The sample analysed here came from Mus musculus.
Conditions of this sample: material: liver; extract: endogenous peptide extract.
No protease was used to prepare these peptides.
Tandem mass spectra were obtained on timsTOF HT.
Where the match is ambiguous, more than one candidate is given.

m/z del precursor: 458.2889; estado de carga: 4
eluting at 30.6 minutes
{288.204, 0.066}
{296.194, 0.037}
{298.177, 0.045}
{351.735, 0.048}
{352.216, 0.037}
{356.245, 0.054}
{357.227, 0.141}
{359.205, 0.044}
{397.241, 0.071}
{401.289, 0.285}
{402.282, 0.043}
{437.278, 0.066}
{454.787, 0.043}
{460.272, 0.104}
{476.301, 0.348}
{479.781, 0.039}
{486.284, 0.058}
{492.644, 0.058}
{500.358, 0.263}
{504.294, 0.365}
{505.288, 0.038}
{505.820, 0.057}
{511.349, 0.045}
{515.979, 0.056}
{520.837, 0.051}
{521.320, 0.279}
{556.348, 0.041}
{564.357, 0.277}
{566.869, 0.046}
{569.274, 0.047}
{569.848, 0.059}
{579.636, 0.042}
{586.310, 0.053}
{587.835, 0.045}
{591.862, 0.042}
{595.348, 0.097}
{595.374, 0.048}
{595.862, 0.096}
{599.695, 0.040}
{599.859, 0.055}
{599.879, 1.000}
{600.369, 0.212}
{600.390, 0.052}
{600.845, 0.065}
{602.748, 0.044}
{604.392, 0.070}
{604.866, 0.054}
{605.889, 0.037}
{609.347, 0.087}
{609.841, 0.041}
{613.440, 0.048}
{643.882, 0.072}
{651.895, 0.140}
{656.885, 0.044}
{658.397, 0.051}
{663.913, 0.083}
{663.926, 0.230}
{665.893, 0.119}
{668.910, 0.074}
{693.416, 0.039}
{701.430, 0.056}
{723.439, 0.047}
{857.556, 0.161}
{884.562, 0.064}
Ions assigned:
288.204 y2
401.289 y3
500.358 y4
613.440 y5
857.556 y7
564.357 y9^2+
599.879 y10^2+
663.926 y11^2+
357.227 b3
504.294 b4
352.216 b6^2+
609.347 b10^2+
665.893 b11^2+
486.284 b4-H2O
600.845 b10-NH3^2+
656.885 b11-H2O^2+
476.301 a4
Matches:
- RVTFKANRPFLVLIR (99%)
Molecular formula: C86H144N26O18
Calculated monoisotopic mass: 1829.1152 Da
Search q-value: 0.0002
Protein: Antithrombin-III (Serpinc1, P32261)
Residues: 432-446
Species: Mus musculus
Neutral mass: 1829.126 Da